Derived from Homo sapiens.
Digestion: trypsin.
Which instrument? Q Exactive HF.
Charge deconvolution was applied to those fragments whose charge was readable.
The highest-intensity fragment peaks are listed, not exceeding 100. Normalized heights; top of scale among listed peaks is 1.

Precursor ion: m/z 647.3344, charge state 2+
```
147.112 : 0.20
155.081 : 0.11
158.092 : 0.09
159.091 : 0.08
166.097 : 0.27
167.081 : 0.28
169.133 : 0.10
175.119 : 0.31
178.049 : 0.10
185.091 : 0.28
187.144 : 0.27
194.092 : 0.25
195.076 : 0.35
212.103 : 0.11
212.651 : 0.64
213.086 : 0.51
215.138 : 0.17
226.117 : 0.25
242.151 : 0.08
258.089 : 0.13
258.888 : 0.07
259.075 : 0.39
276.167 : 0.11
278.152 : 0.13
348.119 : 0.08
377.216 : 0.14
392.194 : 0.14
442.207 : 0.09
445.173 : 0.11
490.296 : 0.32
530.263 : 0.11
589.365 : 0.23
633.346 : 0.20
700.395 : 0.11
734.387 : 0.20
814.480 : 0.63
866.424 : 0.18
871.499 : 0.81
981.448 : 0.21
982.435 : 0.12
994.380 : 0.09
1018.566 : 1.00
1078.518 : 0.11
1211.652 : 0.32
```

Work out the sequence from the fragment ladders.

Charge 2+ and m/z 647.3344 put the neutral mass of the precursor at 1292.654 Da.

The y ladder begins at 19.018 (water plus a proton) and is read from the C-terminus:
y1 175.119: +156.101 = R
y2 276.167: +101.048 = T
y3 377.216: +101.049 = T
y4 490.296: +113.080 = L/I
y5 589.365: +99.069 = V
y7 814.480: +225.115 = maybe P + Q; order not shown
y8 871.499: +57.019 = G
y9 1018.566: +147.067 = F
Intact peptide (MH+) less the final y ion: 275.10 = maybe M(+15.99) + Q; order not shown

Sequence with mass gaps: {275.10}FG{225.115}VLTTR. L is written for L/I.

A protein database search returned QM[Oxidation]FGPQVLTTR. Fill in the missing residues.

QM[Oxidation] weighs 275.094, for the gap of 275.10.
PQ weighs 225.111, for the gap of 225.115.
Whole peptide: calculated 1292.655 Da, measured 1292.654.

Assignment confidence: very strong, 99%
Ions assigned: y1+ 175.119, y2+ 276.167, y3+ 377.216, y4+ 490.296, y5+ 589.365, y7+ 814.480, y8+ 871.499, y9+ 1018.566, y1-NH3+ 158.092, y6-NH3+ 700.395, b2-CH4SO+ 212.103, b2-H2O+ 258.089, b2-NH3+ 259.075, int. GP 155.081, int. LT-CO 187.144, int. LT 215.138, int. PQ 226.117